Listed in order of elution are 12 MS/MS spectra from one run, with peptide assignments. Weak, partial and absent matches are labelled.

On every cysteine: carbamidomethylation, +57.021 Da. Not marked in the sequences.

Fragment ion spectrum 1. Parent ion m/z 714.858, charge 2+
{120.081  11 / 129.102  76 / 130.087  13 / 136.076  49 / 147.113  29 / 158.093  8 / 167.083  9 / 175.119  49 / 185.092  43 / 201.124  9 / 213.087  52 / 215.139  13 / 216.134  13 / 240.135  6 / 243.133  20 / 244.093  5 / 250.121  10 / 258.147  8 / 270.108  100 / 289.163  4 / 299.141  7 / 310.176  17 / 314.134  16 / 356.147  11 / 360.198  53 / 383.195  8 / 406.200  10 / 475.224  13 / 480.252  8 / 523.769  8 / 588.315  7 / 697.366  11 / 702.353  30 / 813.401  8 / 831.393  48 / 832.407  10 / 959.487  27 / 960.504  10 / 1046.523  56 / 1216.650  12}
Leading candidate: (+26.02)-DAGLSKENIDANR
Confidence: probable, 85%
Bond coverage: 11 of 12
What each peak is:
158.093: y1-NH3
175.119: y1
185.092: a2
201.124: internal LS
213.087: b2
216.134: internal SK
240.135: internal KE-H2O
244.093: internal EN
258.147: internal KE
270.108: b3
289.163: y2
360.198: y3
383.195: b4
475.224: y4
480.252: y8 2+
523.769: y9 2+
588.315: y5
702.353: y6
813.401: y7-H2O
831.393: y7
959.487: y8
1046.523: y9
1216.650: y11

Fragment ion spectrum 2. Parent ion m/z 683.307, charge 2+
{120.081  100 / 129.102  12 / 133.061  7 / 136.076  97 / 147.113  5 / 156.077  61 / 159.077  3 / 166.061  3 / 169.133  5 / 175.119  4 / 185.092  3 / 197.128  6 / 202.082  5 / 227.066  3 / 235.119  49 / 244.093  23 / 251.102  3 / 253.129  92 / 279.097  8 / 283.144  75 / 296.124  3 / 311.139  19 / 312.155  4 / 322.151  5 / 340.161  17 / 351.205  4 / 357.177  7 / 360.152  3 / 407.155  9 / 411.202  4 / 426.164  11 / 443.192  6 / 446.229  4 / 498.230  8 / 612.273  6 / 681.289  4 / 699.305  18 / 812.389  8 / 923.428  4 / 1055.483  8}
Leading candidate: FYDQLSNSASPH
Confidence: secure, 99%
Bond coverage: 10 of 11
What each peak is:
120.081: imm. F
136.076: imm. Y
156.077: y1
159.077: internal SA
185.092: internal SP
202.082: internal SN
235.119: y2-H2O
244.093: internal DQ
251.102: internal YD-CO
253.129: y2
279.097: internal YD
283.144: a2
311.139: b2
322.151: y3-H2O
340.161: y3
357.177: internal DQL
360.152: internal SNSA
407.155: internal YDQ
411.202: y4
426.164: b3
498.230: y5
612.273: y6
681.289: y7-H2O
699.305: y7
812.389: y8
923.428: y9-NH3
1055.483: y10

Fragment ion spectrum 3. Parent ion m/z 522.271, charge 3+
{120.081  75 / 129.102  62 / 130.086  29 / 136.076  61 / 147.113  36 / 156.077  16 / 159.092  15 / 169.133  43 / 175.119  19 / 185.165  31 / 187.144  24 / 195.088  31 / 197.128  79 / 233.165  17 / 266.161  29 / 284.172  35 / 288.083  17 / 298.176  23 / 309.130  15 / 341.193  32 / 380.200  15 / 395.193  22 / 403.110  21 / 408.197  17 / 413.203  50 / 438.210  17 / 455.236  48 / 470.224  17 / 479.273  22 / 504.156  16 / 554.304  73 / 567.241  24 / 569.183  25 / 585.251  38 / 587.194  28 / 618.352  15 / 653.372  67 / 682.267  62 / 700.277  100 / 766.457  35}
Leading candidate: (+26.02)-IGTDGDDVLVVNGHK
Confidence: probable, 90%
Bond coverage: 13 of 14
What each peak is:
129.102: y1-H2O
130.086: y1-NH3
147.113: y1
169.133: a2
195.088: internal GH
197.128: b2
266.161: y2-H2O
284.172: y2
288.083: internal DGD
298.176: b3
309.130: internal NGH
341.193: y3
395.193: b4-H2O
403.110: internal DGDD
408.197: internal VNGH
413.203: b4
438.210: y4-NH3
455.236: y4
470.224: b5
554.304: y5
567.241: b6-H2O
585.251: b6
653.372: y6
682.267: b7-H2O
700.277: b7
766.457: y7

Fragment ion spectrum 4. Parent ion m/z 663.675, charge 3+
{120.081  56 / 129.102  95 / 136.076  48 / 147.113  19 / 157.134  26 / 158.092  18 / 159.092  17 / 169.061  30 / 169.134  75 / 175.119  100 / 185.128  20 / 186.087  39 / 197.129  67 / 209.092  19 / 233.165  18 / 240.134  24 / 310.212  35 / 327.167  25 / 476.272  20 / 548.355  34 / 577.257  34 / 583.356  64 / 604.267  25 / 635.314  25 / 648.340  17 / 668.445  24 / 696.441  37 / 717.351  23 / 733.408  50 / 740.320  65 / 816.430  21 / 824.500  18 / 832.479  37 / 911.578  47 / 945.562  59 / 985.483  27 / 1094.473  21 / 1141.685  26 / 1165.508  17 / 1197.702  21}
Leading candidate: LRELAIQASN(-17.03)GIYSAEDR
Confidence: outside chance, 35%
What each peak is:
136.076: imm. Y
158.092: y1-NH3
175.119: y1
577.257: y5
583.356: b5
668.445: a6
696.441: b6
740.320: y6
824.500: b7
1094.473: y10
1165.508: y11

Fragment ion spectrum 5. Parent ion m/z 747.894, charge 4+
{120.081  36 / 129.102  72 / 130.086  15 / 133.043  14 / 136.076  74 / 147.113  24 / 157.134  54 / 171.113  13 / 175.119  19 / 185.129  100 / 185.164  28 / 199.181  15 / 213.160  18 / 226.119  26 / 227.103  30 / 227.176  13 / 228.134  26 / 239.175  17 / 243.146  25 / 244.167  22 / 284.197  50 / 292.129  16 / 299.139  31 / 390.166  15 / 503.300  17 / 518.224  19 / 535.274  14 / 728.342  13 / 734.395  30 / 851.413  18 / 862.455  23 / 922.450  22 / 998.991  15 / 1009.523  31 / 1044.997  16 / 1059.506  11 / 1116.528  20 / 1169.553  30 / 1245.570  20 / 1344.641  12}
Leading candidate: IAVILNKFPEYQVQVEGHANTTTGTEK isolated at M+1
Confidence: probable, 90%
Bond coverage: 11 of 26
What each peak is:
120.081: imm. F
129.102: y1-H2O
130.086: y1-NH3
136.076: imm. Y
147.113: y1
157.134: a2
171.113: internal AV
185.129: b2
185.164: internal VI-CO
199.181: internal IL-CO
213.160: internal VI
227.103: internal PE
227.176: internal IL
228.134: internal LN
243.146: internal NK
284.197: b3
292.129: internal YQ
390.166: internal PEY
503.300: internal LNKF
518.224: internal PEYQ
535.274: y5
728.342: y14-NH3 2+
851.413: y8
922.450: y9
1044.997: y19 2+
1059.506: y10
1116.528: y11
1245.570: y12
1344.641: y13

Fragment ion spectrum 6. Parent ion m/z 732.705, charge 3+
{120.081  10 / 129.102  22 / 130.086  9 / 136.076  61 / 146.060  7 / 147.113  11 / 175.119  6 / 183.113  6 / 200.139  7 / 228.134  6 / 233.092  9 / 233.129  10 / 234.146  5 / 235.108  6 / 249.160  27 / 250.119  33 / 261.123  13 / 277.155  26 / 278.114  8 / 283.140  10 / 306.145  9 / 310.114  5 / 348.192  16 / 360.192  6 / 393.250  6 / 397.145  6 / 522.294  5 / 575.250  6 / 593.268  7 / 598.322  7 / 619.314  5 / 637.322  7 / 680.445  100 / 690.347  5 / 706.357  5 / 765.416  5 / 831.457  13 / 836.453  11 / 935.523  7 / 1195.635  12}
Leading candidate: NYSN(+0.98)GHITIPYVAKDEFVK
Confidence: probable, 85%
Bond coverage: 9 of 18
What each peak is:
120.081: imm. F
129.102: y1-H2O
130.086: y1-NH3
136.076: imm. Y
147.113: y1
250.119: a2
278.114: b2
310.114: internal N(+0.98)GH
360.192: internal PYV
393.250: y3
397.145: internal SN(+0.98)GH
522.294: y4
598.322: y10 2+
619.314: y5-H2O
637.322: y5
765.416: y6
836.453: y7
935.523: y8
1195.635: y10

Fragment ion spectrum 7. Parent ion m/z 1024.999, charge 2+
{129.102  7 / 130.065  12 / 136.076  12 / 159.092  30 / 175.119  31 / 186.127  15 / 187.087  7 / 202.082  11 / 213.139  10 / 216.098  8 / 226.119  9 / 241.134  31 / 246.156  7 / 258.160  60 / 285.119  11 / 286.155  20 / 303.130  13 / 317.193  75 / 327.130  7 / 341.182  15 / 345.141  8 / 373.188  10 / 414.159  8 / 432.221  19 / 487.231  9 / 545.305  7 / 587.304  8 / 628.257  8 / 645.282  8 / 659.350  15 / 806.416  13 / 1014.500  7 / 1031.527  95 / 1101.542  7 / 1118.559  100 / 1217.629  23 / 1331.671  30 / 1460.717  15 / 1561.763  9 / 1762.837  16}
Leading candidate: WVSNTENVSPQFNIDAAR isolated at M+1
Confidence: secure, 99%
Bond coverage: 15 of 17
What each peak is:
159.092: imm. W
175.119: y1
202.082: internal SN
216.098: internal NT
226.119: internal PQ
246.156: y2
258.160: a2
285.119: internal SNT-H2O
286.155: b2
303.130: internal SNT
317.193: y3
327.130: internal NTE-H2O
345.141: internal NTE
373.188: b3
432.221: y4
487.231: b4
545.305: y5
659.350: y6
806.416: y7
1014.500: y9-NH3
1031.527: y9
1101.542: y10-NH3
1118.559: y10
1217.629: y11
1331.671: y12
1460.717: y13
1561.763: y14
1762.837: y16

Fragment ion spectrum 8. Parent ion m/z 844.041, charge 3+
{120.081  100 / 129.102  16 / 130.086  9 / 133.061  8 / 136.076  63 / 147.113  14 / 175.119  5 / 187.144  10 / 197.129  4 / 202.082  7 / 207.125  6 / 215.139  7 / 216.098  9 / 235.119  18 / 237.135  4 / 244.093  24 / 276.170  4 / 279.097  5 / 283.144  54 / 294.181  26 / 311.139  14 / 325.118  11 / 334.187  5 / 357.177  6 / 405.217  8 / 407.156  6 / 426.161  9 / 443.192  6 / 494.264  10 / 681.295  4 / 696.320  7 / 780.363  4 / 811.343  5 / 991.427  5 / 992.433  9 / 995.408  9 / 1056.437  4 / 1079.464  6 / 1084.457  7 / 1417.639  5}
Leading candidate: FYDQLSNSASPHVAW(+15.99)DSDAEFK
Confidence: uncertain, 40%
What each peak is:
120.081: imm. F
129.102: y1-H2O
130.086: y1-NH3
136.076: imm. Y
147.113: y1
202.082: internal SN
207.125: internal PH-CO
216.098: internal DQ-CO
235.119: internal PH
237.135: internal HV
244.093: internal DQ
276.170: y2-H2O
279.097: internal YD
283.144: a2
294.181: y2
311.139: b2
334.187: internal PHV
357.177: internal DQL
405.217: y3-H2O
407.156: internal YDQ
494.264: y4
696.320: y6
811.343: y7
995.408: y8-H2O
1084.457: y9
1417.639: y12

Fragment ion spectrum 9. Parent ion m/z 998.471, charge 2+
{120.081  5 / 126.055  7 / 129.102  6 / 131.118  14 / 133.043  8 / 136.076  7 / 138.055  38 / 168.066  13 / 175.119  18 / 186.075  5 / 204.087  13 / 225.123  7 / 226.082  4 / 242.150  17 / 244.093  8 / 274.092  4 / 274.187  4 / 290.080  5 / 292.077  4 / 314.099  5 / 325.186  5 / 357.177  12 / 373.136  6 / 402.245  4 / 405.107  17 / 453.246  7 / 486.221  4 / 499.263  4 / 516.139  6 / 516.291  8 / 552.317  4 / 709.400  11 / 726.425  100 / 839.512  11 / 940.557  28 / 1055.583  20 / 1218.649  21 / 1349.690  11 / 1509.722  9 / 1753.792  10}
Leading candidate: LQDECMYDTIPINQVR isolated at M+1
Confidence: secure, 99%
Bond coverage: 13 of 15
What each peak is:
133.043: imm. C(cam)
136.076: imm. Y
175.119: y1
225.123: b2-NH3
242.150: b2
244.093: internal QD
274.187: y2
290.080: internal EC
292.077: internal CM
325.186: internal PIN
357.177: b3
373.136: internal QDE
402.245: y3
405.107: internal DEC
453.246: internal PINQ
486.221: b4
499.263: y4-NH3
516.291: y4
552.317: internal PINQV
709.400: y6-NH3
726.425: y6
839.512: y7
940.557: y8
1055.583: y9
1218.649: y10
1349.690: y11
1509.722: y12
1753.792: y14

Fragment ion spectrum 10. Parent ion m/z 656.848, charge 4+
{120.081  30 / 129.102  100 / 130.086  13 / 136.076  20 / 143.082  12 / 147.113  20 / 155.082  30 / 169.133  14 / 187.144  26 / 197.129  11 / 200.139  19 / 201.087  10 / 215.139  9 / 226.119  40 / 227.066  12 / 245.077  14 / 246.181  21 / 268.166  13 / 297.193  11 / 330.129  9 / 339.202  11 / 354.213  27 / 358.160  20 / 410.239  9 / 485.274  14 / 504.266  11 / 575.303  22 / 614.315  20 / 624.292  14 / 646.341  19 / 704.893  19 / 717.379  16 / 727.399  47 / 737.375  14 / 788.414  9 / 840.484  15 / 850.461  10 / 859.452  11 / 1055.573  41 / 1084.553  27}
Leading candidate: KAGLDELLEDMPGAKPVAAAAAEEVK isolated at M+1
Confidence: secure, 99%
Bond coverage: 16 of 25
What each peak is:
120.081: b3-H2O 2+
129.102: y1-H2O
130.086: y1-NH3
143.082: internal AA
147.113: y1
155.082: internal PG
169.133: internal PV-CO
197.129: internal PV
200.139: b2
201.087: internal AE
226.119: internal PGA
227.066: internal DE-H2O
245.077: internal DE
246.181: y2
268.166: internal PVA
297.193: internal AKP
330.129: internal AEE
339.202: internal PVAA
354.213: internal PGAK
358.160: internal LDE
410.239: internal PVAAA
485.274: b5
504.266: y4
575.303: y5
614.315: b6
646.341: y6
704.893: y15 2+
717.379: y7
727.399: b7
788.414: y8
840.484: b8
859.452: y9
1055.573: y11
1084.553: b10

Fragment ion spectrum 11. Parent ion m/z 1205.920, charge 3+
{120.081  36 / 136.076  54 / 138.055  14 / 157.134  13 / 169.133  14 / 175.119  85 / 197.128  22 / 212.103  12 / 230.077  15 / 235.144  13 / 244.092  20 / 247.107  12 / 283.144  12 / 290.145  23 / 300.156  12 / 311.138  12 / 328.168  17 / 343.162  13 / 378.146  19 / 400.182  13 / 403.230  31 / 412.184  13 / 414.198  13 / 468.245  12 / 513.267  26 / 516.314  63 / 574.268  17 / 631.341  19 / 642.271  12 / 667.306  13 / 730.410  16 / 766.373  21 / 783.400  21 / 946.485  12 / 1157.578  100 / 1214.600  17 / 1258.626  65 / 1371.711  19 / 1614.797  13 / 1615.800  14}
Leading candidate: AIDNVGNVSEPVMYTFYVDQITPNSEVDIIDR isolated at M+2
Confidence: probable, 90%
Bond coverage: 15 of 31
What each peak is:
120.081: imm. F
136.076: imm. Y
157.134: a2
169.133: internal PV-CO
175.119: y1
197.128: internal PV
212.103: internal PN
230.077: internal DN
244.092: internal DQ
283.144: internal FY-CO
290.145: y2
300.156: b3
311.138: internal FY
328.168: internal PVM
343.162: internal IDN
400.182: internal TPNS
403.230: y3
412.184: internal YTF
414.198: b4
513.267: b5
516.314: y4
631.341: y5
642.271: internal PNSEVD
667.306: b7-NH3
730.410: y6
766.373: b8-NH3
783.400: b8
946.485: y8
1157.578: y10
1258.626: y11
1371.711: y12
1614.797: y14
1615.800: y14 13C

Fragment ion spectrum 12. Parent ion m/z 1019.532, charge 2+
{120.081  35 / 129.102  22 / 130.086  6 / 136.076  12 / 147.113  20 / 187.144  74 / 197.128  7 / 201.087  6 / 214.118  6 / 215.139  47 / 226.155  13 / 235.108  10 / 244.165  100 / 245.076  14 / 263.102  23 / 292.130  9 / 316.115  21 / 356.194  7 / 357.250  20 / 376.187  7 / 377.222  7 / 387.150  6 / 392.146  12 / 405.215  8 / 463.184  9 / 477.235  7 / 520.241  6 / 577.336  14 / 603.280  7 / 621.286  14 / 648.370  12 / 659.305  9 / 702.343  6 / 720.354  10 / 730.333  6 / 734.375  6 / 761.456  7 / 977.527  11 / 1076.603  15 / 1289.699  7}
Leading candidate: TLFDEAANVVTDIAGYIPK isolated at M+1
Confidence: secure, 99%
Bond coverage: 11 of 18
What each peak is:
120.081: imm. F
129.102: y1-H2O
130.086: y1-NH3
136.076: imm. Y
147.113: y1
187.144: a2
197.128: b2-H2O
201.087: internal EA
214.118: internal NV
215.139: b2
226.155: y2-H2O
235.108: internal FD-CO
244.165: y2
245.076: internal DE
263.102: internal FD
292.130: internal AGY
316.115: internal DEA
356.194: internal AANV
357.250: y3
376.187: internal LFD
387.150: internal DEAA
392.146: internal FDE
405.215: internal IAGY
463.184: internal FDEA
477.235: b4
577.336: y5
648.370: y6
659.305: b6-H2O
730.333: b7-H2O
761.456: y7
977.527: y9
1076.603: y10
1289.699: y12

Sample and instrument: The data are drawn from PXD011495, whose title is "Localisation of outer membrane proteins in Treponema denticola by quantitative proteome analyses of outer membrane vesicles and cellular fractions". The biological material was derived from Treponema denticola ATCC 35405. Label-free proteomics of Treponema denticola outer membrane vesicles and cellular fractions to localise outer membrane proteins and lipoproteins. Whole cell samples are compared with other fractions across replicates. Sample conditions: strain: ATCC 35405. enzyme=trypsin. Instrument | Q Exactive.